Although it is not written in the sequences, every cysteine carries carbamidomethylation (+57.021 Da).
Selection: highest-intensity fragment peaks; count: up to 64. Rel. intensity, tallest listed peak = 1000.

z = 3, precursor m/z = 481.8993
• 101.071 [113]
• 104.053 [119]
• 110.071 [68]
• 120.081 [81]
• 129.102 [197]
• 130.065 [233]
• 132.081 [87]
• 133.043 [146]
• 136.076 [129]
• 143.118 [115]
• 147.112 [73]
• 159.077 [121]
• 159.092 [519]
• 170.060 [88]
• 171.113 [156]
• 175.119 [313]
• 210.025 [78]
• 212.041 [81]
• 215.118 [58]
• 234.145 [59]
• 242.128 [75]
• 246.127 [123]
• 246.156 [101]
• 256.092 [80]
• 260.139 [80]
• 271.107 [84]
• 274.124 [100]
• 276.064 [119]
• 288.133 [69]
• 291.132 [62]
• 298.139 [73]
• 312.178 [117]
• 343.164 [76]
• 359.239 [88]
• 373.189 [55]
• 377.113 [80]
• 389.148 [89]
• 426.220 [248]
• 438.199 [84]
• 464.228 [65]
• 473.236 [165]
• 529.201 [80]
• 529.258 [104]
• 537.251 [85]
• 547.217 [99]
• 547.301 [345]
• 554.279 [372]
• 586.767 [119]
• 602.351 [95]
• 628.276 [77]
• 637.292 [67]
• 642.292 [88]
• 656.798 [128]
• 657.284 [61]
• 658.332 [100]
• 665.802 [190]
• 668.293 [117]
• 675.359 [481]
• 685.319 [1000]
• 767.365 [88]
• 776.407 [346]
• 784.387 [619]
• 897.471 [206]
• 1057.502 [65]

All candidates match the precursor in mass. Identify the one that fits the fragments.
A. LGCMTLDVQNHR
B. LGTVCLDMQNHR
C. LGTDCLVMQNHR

C fits best. Matched b and y ions by option: 7 for A, 11 for B and 15 for C.

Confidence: 0.99
Interpreted peaks:
mz,ion
175.119,y1
312.178,y2
426.220,y3
554.279,y4
685.319,y5
343.164,y5(2+)
784.387,y6
897.471,y7
1057.502,y8
529.258,y8(2+)
586.767,y9(2+)
637.292,y10(2+)
665.802,y11(2+)
171.113,b2
547.217,b5
537.251,y4-17
668.293,y5-17
767.365,y6-17
656.798,y11-18(2+)
657.284,y11-17(2+)
642.292,b6-18
143.118,a2
159.077,internal GT
246.127,internal CL-28
274.124,internal CL
276.064,internal DC
373.189,internal CLV
377.113,internal TDC
389.148,internal DCL
101.071,Q immonium
104.053,M immonium
110.071,H immonium
133.043,C(cam) immonium